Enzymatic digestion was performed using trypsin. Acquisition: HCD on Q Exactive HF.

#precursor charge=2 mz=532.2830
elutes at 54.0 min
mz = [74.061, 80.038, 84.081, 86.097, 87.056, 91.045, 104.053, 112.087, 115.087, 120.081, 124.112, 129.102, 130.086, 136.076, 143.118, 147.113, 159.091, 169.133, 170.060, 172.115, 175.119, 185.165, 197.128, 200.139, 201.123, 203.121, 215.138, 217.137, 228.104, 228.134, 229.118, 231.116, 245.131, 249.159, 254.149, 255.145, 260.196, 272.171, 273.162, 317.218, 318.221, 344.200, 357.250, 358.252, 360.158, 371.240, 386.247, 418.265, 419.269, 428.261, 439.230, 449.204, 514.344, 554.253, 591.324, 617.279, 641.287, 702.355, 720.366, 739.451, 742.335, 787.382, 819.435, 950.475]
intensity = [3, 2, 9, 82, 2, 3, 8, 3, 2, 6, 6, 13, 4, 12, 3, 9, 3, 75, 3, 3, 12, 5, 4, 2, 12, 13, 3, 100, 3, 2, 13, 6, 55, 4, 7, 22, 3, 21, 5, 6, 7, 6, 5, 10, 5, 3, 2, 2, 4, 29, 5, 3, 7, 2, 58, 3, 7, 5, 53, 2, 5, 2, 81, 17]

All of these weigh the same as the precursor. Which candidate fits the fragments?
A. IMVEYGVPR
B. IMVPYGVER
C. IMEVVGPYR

Option A. Compare the matched b and y ions: 10 for A, 6 for B and 5 for C.

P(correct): 99%
Labelled peaks:
  175.119 y1
  272.171 y2
  371.240 y3
  428.261 y4
  591.324 y5
  720.366 y6
  819.435 y7
  950.475 y8
  245.131 b2
  344.200 b3
  255.145 y2-NH3
  702.355 y6-H2O
  217.137 a2
  169.133 internal VP-CO
  197.128 internal VP
  201.123 internal VE-CO
  203.121 internal MV-CO
  229.118 internal VE
  231.116 internal MV
  254.149 internal GVP
  360.158 internal MVE
  449.204 internal VEYG
  86.097 Imm-L/I
  104.053 Imm-M
  112.087 Imm-R-NH3
  136.076 Imm-Y